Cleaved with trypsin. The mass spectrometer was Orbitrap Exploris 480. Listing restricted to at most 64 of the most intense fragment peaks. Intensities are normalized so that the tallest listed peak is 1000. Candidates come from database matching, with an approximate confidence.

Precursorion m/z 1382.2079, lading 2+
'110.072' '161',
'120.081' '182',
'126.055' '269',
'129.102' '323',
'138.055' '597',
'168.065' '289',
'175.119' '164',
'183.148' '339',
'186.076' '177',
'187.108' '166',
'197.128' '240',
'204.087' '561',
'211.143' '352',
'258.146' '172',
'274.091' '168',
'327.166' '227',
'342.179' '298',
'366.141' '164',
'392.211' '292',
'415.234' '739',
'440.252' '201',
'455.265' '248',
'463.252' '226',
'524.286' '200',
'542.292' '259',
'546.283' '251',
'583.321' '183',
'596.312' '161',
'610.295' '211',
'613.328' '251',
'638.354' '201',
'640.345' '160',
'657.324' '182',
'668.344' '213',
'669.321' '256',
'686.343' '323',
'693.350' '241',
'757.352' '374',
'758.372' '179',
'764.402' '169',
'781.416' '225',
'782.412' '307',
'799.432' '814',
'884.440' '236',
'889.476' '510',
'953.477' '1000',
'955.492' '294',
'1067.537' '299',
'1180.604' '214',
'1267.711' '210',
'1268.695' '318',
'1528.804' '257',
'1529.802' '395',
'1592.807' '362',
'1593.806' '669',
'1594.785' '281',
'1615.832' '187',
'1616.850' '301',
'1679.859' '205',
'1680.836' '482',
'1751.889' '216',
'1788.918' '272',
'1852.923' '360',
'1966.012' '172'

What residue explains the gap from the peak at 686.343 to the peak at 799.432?
Observed 113.089, residue mass 113.084, matched to leucine or isoleucine (L/I).

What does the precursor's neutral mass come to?
From (m/z − 1.00728) × 2 we get 2762.401 Da.

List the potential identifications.
1. SVASLGGNIITASPISDLNPVFM(+15.99)ASGTK: 90%

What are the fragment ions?
392.211: y4, 463.252: y5, 610.295: y6, 757.352: y7, 953.477: y9, 1067.537: y10, 1180.604: y11, 1592.807: y15, 1679.859: y16, 187.108: b2, 258.146: b3, 686.343: b8, 799.432: b9, 1268.695: b14, 129.102: y1-H2O, 889.476: y9-CH4SO, 1528.804: y15-CH4SO, 1615.832: y16-CH4SO, 327.166: b4-H2O, 440.252: b5-H2O, 668.344: b8-H2O, 669.321: b8-NH3, 781.416: b9-H2O, 782.412: b9-NH3, 342.179: int LGGN, 120.081: Imm-F, 1529.802: y15-CH4SO M+1, 1593.806: y15 M+1

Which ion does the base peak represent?
It is y9 at m/z 953.477: the last 9 residues (PVFMASGTK), charge 1+.

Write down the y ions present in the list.
y4, y5, y6, y7, y9, y10, y11, y15 and y16.